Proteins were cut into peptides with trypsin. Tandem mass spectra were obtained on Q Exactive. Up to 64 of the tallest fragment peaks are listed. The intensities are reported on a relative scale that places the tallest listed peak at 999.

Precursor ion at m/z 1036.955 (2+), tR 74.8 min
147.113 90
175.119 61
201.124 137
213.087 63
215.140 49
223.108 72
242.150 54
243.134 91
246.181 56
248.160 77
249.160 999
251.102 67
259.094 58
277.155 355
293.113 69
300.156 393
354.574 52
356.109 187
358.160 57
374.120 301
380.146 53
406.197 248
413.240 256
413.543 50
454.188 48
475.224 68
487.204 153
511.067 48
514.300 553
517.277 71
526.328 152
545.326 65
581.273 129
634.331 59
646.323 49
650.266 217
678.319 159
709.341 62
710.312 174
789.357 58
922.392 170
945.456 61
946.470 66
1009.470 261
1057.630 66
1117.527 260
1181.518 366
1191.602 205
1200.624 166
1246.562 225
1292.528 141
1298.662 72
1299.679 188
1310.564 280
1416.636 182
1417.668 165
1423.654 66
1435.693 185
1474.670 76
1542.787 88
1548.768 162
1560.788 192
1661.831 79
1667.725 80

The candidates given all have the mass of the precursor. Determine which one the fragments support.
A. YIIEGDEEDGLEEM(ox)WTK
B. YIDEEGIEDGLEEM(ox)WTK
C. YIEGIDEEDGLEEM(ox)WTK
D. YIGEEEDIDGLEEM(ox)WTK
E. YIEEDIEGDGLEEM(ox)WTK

Pick E, YIEEDIEGDGLEEM(ox)WTK. The number of matched b and y ions is 6 for A, 8 for B, 8 for C, 6 for D and 12 for E.

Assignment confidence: 99%
Ion assignments: 147.113 y1; 248.160 y2; 249.160 a2; 277.155 b2; 356.109 EED-H2O internal; 358.160 EDI internal; 374.120 EED internal; 406.197 b3; 487.204 IEED internal; 517.277 y4-CH4SO; 581.273 y4; 646.323 y5-CH4SO; 650.266 b5; 710.312 y5; 1009.470 y8; 1181.518 y10; 1246.562 y11-CH4SO; 1292.528 y11-H2O; 1310.564 y11; 1423.654 y12; 1474.670 y13-CH4SO; 1667.725 y14
Probable co-eluting peptide: ADILLLDEPTNHLDPGNVK/2 at m/z 1037.55, with 246.181 y2; 300.156 b3; 413.240 b4; 514.300 y5; 526.328 b5; 1548.768 y14; 1560.788 b14